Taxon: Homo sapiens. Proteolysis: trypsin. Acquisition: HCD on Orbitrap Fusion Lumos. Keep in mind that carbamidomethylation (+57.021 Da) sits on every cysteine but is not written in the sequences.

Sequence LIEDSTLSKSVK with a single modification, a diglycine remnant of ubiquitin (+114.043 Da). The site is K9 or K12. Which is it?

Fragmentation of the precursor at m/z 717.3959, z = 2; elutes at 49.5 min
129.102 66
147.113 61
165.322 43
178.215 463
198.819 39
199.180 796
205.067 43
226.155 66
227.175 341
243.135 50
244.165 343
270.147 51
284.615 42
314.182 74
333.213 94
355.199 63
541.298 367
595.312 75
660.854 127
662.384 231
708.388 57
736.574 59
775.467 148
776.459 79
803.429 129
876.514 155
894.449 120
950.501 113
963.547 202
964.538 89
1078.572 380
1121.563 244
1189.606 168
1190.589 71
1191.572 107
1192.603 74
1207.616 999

Site: K9. Peptide: LIEDSTLSK[GG]SVK. Ion evidence (y1 at 147.113 and y3 at 333.213) fits K9, not K12.

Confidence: 99%
Fragment matches: {"147.113": "y1", "333.213": "y3", "662.384": "y5", "775.467": "y6", "876.514": "y7", "963.547": "y8", "1078.572": "y9", "1207.616": "y10", "660.854": "y11++", "227.175": "b2", "129.102": "y1-H2O", "1189.606": "y10-H2O", "1190.589": "y10-NH3", "595.312": "y10-H2O++", "199.180": "a2", "708.388": "precursor-H2O++", "243.135": "int. IE"}